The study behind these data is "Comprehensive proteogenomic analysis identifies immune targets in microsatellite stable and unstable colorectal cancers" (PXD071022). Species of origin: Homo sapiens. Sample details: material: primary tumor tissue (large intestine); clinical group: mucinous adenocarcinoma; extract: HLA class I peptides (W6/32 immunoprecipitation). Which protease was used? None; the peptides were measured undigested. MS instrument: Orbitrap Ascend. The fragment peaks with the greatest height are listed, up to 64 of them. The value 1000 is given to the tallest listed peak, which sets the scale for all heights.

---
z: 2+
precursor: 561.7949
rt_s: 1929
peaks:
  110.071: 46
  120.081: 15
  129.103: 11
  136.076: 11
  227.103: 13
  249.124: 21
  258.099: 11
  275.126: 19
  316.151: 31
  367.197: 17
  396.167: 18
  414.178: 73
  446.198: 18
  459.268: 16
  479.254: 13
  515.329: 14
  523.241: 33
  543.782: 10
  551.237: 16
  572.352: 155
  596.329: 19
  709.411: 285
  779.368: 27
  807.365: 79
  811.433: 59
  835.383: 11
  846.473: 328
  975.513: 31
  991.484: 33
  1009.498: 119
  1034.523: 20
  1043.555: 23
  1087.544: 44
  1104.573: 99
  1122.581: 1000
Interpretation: FEHHGQVRL (0.99)
PTMs: none
Chemical formula: C50H75N17O13
Theoretical neutral mass: 1121.5730 Da
Precursor mass error: +2.0 ppm
Share of listed intensity explained: 76%
Cleavages seen: 7 of 8
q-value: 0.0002
Observed mass: 1121.575 Da
Order not shown by the fragments: Q6-V7
Peak labels: 110.071 = immonium H; 120.081 = immonium F; 249.124 = a2; 396.167 = b3-H2O; 414.178 = b3; 479.254 = y8-H2O++; 515.329 = y4; 523.241 = a4; 551.237 = b4; 572.352 = y5; 709.411 = y6; 835.383 = b7; 846.473 = y7; 975.513 = y8; 991.484 = b8; 1122.581 = precursor